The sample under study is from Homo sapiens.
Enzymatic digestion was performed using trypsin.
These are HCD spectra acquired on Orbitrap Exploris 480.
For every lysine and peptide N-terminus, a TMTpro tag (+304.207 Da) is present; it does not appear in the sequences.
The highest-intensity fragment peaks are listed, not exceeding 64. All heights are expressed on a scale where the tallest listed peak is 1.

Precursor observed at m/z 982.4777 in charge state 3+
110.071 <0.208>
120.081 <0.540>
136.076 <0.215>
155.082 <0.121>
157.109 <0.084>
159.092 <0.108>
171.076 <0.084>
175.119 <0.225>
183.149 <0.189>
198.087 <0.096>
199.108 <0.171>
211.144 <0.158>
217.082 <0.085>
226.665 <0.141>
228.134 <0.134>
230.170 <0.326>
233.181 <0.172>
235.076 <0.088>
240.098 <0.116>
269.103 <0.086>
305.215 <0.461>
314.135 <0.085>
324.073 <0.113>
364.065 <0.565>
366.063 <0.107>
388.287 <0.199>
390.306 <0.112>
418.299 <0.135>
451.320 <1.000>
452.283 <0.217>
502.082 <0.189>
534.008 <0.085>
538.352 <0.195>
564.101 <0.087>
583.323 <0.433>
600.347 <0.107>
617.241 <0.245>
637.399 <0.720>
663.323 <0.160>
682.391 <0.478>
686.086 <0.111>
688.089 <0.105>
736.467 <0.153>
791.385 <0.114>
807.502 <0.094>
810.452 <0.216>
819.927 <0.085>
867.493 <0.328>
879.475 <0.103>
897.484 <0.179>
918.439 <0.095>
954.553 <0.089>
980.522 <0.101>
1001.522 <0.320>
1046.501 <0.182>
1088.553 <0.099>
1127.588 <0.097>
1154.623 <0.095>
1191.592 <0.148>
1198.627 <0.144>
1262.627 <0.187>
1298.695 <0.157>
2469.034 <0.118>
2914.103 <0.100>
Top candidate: FMVQSM[Oxidation]FAPTDTSDMEAVWK
Conf.: 0.98
PTMs: oxidation on M6 | Elemental formula: C119[13C]14H203N25[15N]4O39S3 | Calculated monoisotopic mass: 2944.4306 Da | Bond coverage: 11 of 19 | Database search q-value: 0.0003 | Protein match: Vesicle-associated membrane protein-associated protein B/C (VAPB, O95292) | Position in protein: 88-107 | Taxon: Homo sapiens | Observed mass: 2944.411 Da | Order not fixed by the main ion series: M6-F7, P9-E16
Fragment assignments:
110.071 <0.208> [unassigned]
120.081 <0.540> [imm F]
136.076 <0.215> [unassigned]
155.082 <0.121> [unassigned]
157.109 <0.084> [unassigned]
159.092 <0.108> [imm W]
171.076 <0.084> [unassigned]
175.119 <0.225> [unassigned]
183.149 <0.189> [unassigned]
198.087 <0.096> [unassigned]
199.108 <0.171> [unassigned]
211.144 <0.158> [unassigned]
217.082 <0.085> [unassigned]
226.665 <0.141> [unassigned]
228.134 <0.134> [unassigned]
230.170 <0.326> [unassigned]
233.181 <0.172> [unassigned]
235.076 <0.088> [unassigned]
240.098 <0.116> [unassigned]
269.103 <0.086> [unassigned]
305.215 <0.461> [cleaved tag]
314.135 <0.085> [int PTD]
324.073 <0.113> [unassigned]
364.065 <0.565> [unassigned]
366.063 <0.107> [unassigned]
388.287 <0.199> [unassigned]
390.306 <0.112> [unassigned]
418.299 <0.135> [unassigned]
451.320 <1.000> [y(1)]
452.283 <0.217> [b(1)]
502.082 <0.189> [unassigned]
534.008 <0.085> [unassigned]
538.352 <0.195> [unassigned]
564.101 <0.087> [unassigned]
583.323 <0.433> [b(2)]
600.347 <0.107> [unassigned]
617.241 <0.245> [int PTDTSD]
637.399 <0.720> [y(2)]
663.323 <0.160> [unassigned]
682.391 <0.478> [b(3)]
686.086 <0.111> [unassigned]
688.089 <0.105> [unassigned]
736.467 <0.153> [y(3)]
791.385 <0.114> [unassigned]
807.502 <0.094> [y(4)]
810.452 <0.216> [b(4)]
819.927 <0.085> [unassigned]
867.493 <0.328> [unassigned]
879.475 <0.103> [b(5)-H2O]
897.484 <0.179> [b(5)]
918.439 <0.095> [unassigned]
954.553 <0.089> [unassigned]
980.522 <0.101> [b(6)-CH4SO]
1001.522 <0.320> [unassigned]
1046.501 <0.182> [unassigned]
1088.553 <0.099> [unassigned]
1127.588 <0.097> [b(7)-CH4SO]
1154.623 <0.095> [unassigned]
1191.592 <0.148> [b(7)]
1198.627 <0.144> [b(8)-CH4SO]
1262.627 <0.187> [b(8)]
1298.695 <0.157> [unassigned]
2469.034 <0.118> [unassigned]
2914.103 <0.100> [unassigned]